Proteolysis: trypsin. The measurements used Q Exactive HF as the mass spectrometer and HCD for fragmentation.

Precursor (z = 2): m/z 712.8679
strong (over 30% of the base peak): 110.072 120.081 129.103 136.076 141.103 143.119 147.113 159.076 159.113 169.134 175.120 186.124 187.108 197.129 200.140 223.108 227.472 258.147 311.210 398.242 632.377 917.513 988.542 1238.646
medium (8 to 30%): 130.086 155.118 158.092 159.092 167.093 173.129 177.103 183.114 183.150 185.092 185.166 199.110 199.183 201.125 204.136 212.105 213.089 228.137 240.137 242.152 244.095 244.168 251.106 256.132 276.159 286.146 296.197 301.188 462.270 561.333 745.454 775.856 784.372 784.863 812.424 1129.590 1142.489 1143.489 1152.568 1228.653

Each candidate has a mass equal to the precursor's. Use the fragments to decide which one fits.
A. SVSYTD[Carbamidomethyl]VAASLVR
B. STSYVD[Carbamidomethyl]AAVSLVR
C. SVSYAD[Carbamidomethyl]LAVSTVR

C
How many b and y ions does each candidate match? 4 for A, 1 for B and 9 for C.

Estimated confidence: good, 90%
Fragment ions: {"136.076": "imm(Y)", "158.092": "y1-NH3", "159.113": "a2", "175.120": "y1", "187.108": "b2", "240.137": "int. AVS-H2O", "256.132": "b3-H2O", "258.147": "int. AVS", "462.270": "y4", "561.333": "y5", "632.377": "y6", "745.454": "y7", "917.513": "y8", "988.542": "y9", "1238.646": "y11"}